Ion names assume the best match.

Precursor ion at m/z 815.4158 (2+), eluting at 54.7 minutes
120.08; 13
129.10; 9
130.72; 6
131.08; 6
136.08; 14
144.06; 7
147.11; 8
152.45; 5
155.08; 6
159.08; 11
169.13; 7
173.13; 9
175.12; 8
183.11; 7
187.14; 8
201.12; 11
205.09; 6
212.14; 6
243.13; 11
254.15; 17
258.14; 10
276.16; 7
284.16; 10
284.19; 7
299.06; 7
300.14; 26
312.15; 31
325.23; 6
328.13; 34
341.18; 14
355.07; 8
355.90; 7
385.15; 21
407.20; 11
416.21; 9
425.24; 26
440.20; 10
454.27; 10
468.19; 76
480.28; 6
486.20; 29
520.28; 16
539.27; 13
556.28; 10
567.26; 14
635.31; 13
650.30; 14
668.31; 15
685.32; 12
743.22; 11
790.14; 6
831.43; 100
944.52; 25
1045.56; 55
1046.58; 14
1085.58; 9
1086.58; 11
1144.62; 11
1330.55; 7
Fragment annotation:
y1 +K	147.11
y2 +E	276.16
y3 +M	407.20
y4 +L	520.28
y5 +D	635.31
y7 +PV	831.43
y7++	416.21
y8 +L	944.52
y9 +T	1045.56
y10 +V	1144.62
b3 +C(+39.99)AI	328.13
b4 +G	385.15
b5 +T	486.20
y1-H2O	129.10
y2-H2O	258.14
b5-H2O	468.19
b6-H2O	567.26
b7-H2O	668.31
a3	300.14
int(GT-CO)	131.08
int(GT)	159.08
int(TV-CO)	173.13
int(TV-H2O)	183.11
int(TV)	201.12
int(PVD)	312.15
int(LPVD)	425.24
int(PVDLM)	556.28
int(PVDLME)	685.32
Ranking: {"C(+39.99)AIGTVTLPVDLMEK": "70%", "none of these": "30%"}
Measured neutral mass: 1628.817 Da

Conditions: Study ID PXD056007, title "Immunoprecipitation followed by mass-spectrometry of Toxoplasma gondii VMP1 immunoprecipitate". Taxon: Toxoplasma gondii RH. The digestion used trypsin. Instrument and fragmentation method: Q Exactive HF, HCD.